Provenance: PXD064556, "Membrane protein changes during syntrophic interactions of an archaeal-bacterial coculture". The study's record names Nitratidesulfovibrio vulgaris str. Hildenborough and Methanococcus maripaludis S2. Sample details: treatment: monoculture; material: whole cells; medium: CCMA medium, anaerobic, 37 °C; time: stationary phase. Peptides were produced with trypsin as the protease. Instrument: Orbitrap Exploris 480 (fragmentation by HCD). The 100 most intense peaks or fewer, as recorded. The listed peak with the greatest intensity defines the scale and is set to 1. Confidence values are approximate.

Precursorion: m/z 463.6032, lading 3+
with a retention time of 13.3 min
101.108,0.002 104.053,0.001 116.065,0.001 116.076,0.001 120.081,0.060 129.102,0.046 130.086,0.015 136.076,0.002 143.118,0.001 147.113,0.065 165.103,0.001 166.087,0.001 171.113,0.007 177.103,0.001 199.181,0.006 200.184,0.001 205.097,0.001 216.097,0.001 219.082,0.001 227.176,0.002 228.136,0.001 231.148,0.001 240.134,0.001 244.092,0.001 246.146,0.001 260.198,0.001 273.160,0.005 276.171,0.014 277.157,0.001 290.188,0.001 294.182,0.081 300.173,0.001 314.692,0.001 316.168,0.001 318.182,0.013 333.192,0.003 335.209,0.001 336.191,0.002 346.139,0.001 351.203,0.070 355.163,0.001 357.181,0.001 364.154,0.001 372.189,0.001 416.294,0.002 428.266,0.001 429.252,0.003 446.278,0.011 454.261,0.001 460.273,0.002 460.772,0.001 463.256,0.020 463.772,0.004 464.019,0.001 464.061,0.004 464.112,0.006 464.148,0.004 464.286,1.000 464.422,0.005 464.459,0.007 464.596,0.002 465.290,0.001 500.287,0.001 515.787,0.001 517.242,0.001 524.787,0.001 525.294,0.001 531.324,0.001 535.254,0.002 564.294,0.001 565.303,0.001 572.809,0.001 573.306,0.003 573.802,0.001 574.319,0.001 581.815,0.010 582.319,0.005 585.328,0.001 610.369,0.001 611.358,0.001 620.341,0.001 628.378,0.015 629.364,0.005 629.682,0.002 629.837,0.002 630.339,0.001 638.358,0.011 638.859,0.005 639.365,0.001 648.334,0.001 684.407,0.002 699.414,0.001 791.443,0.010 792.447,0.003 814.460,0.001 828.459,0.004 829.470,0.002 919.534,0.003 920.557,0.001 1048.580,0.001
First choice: ILNEKYPDRIK - medium; or ILNEKYPERVK - very low
Peak identities under the best match: immonium K = 101.11, y1-H2O = 129.10, y1-NH3 = 130.09, immonium Y = 136.08, y1 = 147.11, a2 = 199.18, a2 iso1 = 200.18, b2 = 227.18, y2 = 260.20, y5 2+ = 314.69, NEK internal = 372.19, y3 = 416.29, y7 2+ = 460.27, y7 2+ iso1 = 460.77, y8-H2O 2+ = 515.79, y8 2+ = 524.79, y4 = 531.32, NEKY internal = 535.25, b9 2+ = 565.30, y9-H2O 2+ = 572.81, y9-NH3 2+ = 573.31, y9-NH3 2+ iso1 = 573.80, y9 2+ = 581.82, y9 2+ iso1 = 582.32, y5-H2O = 610.37, y5-NH3 = 611.36, y5 = 628.38, y10-NH3 2+ = 629.84, y10-NH3 2+ iso1 = 630.34, y10 2+ = 638.36, y10 2+ iso1 = 638.86, y10 2+ iso2 = 639.37, y6 = 791.44, y6 iso1 = 792.45, y7 = 919.53, y8 = 1048.58